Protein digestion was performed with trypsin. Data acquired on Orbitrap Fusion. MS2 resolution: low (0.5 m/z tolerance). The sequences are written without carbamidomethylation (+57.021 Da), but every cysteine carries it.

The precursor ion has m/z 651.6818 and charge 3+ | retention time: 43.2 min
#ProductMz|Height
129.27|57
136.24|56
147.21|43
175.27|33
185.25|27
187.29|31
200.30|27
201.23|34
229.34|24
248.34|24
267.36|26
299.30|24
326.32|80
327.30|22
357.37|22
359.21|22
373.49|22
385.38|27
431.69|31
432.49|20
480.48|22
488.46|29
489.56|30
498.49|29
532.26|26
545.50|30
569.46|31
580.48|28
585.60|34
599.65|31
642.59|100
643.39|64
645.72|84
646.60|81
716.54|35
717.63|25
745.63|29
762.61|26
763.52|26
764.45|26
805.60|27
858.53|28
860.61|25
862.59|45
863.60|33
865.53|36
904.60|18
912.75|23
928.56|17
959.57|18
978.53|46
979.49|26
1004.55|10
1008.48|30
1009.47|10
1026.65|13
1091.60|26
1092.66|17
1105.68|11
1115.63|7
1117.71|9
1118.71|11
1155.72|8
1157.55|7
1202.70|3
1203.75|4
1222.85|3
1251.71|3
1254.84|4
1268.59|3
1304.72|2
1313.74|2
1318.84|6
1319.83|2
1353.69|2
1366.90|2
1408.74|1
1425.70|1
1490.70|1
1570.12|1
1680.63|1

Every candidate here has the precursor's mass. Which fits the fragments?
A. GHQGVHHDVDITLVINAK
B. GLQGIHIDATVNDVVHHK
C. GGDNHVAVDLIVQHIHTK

Answer C: GGDNHVAVDLIVQHIHTK.

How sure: 0.99
Fragment annotation:
| m/z | ion |
|---|---|
| 147.21 | y1 |
| 248.34 | y2 |
| 385.38 | y3 |
| 498.49 | y4 |
| 763.52 | y6 |
| 862.59 | y7 |
| 488.46 | y8^2+ |
| 1203.75 | y10 |
| 805.60 | y14^2+ |
| 580.48 | b6 |
| 326.32 | b7^2+ |
| 865.53 | b9 |
| 978.53 | b10 |
| 489.56 | b10^2+ |
| 1091.60 | b11 |
| 1318.84 | b13 |
| 129.27 | y1-H2O |
| 645.72 | parent-H2O^3+ |
| 979.49 | b10 M+1 |
| 1092.66 | b11 M+1 |
| 1319.83 | b13 M+1 |